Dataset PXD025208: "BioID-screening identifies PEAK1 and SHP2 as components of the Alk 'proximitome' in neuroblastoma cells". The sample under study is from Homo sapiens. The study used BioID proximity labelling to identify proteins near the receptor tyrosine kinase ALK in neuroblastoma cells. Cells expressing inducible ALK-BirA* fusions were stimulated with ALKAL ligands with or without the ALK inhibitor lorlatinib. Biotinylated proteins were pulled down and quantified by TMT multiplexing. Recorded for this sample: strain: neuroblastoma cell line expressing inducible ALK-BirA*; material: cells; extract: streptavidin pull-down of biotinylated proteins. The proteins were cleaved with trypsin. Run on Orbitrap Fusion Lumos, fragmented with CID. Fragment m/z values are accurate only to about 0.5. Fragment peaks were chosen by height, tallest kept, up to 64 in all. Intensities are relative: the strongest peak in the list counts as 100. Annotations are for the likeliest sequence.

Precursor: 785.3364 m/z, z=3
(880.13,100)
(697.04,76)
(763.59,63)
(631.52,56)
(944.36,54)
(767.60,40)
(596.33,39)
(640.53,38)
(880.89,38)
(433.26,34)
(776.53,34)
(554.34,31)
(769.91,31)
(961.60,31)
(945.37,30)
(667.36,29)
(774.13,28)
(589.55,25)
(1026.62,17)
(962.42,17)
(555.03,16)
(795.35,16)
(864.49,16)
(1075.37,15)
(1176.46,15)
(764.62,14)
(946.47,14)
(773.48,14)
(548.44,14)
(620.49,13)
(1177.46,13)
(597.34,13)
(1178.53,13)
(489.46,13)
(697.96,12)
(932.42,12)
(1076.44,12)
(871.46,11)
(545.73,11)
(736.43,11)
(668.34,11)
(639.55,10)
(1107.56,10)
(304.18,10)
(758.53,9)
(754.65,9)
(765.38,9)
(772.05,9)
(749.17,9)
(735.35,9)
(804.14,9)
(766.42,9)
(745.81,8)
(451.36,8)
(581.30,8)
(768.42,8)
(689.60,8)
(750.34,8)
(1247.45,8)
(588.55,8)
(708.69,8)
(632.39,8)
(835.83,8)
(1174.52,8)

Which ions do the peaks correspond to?
880.13 = b13^2; 697.04 = b10-H2O^2; 631.52 = b9-H2O^2; 944.36 = y7; 596.33 = y4; 640.53 = b9^2; 433.26 = y3; 554.34 = b7^2; 961.60 = b14^2; 945.37 = y7+i; 667.36 = y5; 795.35 = y6; 864.49 = b5; 1075.37 = y8; 1176.46 = y9; 620.49 = b3; 1177.46 = y9+i; 597.34 = y4+i; 1076.44 = y8+i; 668.34 = y5+i; 1107.56 = b7; 304.18 = y2; 735.35 = b4; 745.81 = y12^2; 1247.45 = y10; 588.55 = y9^2

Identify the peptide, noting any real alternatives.
[TMTpro]-DSLDENEATMC[Methylthio]QAYEER
How sure: 99%
Competing matches: none close

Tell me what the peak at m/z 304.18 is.
The peak at m/z 304.18 belongs to y2, i.e. the last 2 residues (ER), charge 1+.